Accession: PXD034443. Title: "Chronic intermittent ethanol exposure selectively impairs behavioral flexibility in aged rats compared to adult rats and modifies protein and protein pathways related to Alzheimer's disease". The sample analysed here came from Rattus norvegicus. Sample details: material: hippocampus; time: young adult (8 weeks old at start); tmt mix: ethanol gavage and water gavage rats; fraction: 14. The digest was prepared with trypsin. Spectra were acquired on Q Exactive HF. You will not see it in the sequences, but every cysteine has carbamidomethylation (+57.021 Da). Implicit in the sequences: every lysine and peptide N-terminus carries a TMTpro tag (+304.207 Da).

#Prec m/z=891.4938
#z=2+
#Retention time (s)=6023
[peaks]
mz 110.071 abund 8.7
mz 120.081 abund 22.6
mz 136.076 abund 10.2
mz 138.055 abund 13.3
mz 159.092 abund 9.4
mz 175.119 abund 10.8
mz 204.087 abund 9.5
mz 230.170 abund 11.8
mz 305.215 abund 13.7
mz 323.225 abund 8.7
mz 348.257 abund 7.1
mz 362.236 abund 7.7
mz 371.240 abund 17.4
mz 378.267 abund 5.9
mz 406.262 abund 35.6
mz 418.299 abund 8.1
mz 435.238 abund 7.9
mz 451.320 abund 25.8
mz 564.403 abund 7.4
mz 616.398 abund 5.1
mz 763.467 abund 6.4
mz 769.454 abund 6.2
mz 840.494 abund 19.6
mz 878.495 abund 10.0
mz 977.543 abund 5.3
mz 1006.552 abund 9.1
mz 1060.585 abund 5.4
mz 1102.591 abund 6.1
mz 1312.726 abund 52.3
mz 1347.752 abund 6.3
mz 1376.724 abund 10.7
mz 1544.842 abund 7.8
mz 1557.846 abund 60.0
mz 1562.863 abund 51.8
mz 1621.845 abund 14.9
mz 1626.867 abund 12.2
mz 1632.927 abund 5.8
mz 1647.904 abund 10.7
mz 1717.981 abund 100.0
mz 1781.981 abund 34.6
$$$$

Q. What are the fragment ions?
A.
- y11-64, 1312.726
- b1, 406.262
- precursor, 1781.981
- imm(F), 120.081
- y7-64, 840.494
- y3-64, 371.240
- tag ion, 305.215
- y1, 175.119
- y11, 1376.724
- b5, 878.495
- b6, 1006.552
- y3, 435.238
- b4, 763.467
- b9, 1347.752
- y9-64, 1102.591
- a1, 378.267
- b3, 616.398

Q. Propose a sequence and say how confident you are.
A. TPLFDQIIDM[Oxidation]LR
How sure: high, 99%
Other contenders: none in contention